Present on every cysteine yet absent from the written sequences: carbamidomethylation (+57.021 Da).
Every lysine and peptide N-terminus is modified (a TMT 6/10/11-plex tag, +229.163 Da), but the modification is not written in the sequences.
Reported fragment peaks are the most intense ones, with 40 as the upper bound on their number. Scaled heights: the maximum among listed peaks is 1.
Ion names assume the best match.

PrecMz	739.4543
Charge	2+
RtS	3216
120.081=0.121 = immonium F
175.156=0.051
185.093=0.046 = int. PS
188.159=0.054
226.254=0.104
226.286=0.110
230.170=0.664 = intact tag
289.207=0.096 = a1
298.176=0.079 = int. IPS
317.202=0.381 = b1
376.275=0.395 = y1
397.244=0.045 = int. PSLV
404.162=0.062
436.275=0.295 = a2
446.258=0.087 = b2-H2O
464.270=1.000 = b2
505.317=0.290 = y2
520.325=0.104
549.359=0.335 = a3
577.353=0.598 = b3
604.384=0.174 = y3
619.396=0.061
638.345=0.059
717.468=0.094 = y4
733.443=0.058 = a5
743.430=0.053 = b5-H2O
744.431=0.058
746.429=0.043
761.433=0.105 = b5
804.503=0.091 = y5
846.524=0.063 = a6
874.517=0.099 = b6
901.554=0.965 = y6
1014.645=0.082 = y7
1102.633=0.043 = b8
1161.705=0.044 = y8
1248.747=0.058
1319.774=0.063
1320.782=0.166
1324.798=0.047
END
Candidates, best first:
1) SFIPSLVEK | 0.99
PTMs: only the fixed ones | Mass error: -1.2 ppm | Share of listed intensity explained: 86% | Cleavages seen: 8 of 8 | Precursor neutral mass: 1476.894 Da | Residues whose order the peaks leave open: none

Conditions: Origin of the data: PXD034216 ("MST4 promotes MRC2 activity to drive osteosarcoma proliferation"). The sample is from Homo sapiens. Sample conditions: strain: SaOS-2; material: osteosarcoma cells; tmt mix: MST4 overexpression and empty vector control, three replicates each. For digestion, trypsin was used. Spectra were recorded on Orbitrap Fusion using HCD fragmentation.